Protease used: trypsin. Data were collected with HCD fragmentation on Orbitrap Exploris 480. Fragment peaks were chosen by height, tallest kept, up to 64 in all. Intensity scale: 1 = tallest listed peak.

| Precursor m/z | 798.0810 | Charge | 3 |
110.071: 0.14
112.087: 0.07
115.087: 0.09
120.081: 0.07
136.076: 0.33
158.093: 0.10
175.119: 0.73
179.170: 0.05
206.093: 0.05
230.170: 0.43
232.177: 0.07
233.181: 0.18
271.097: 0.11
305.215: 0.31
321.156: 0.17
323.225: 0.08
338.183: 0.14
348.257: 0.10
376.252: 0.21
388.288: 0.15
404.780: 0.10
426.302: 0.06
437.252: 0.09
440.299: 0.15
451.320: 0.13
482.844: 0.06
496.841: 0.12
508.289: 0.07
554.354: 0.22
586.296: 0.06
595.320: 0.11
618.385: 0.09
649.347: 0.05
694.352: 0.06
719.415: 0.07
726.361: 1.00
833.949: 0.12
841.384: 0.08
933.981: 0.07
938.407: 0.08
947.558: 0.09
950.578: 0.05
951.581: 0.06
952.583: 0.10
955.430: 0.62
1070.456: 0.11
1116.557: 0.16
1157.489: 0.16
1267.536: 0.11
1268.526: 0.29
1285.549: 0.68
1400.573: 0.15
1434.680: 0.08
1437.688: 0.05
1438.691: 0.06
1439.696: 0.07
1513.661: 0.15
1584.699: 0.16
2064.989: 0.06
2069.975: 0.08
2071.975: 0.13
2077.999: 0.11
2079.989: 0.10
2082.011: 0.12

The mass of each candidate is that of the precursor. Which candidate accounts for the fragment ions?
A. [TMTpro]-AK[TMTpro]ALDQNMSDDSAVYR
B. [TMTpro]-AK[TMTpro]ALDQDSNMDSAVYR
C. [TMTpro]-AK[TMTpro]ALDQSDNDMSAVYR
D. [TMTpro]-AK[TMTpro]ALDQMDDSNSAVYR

Candidate C. Number of matched b and y ions: 16 for A, 19 for B, 22 for C and 16 for D.

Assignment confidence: very high, 99%
Fragment assignments:
112.087	immonium R-NH3
136.076	immonium Y
158.093	y1-NH3
175.119	y1
305.215	cleaved tag
321.156	y2-NH3
338.183	y2
348.257	a1
376.252	b1
404.780	b2++
437.252	y3
440.299	b3++
496.841	b4++
508.289	y4
554.354	b5++
595.320	y5
618.385	b6++
719.415	b8++
726.361	y6
833.949	b10++
841.384	y7
933.981	b12-H2O++
938.407	y8-NH3
955.430	y8
1070.456	y9
1157.489	y10
1267.536	y11-H2O
1268.526	y11-NH3
1285.549	y11
1400.573	y12
1513.661	y13
1584.699	y14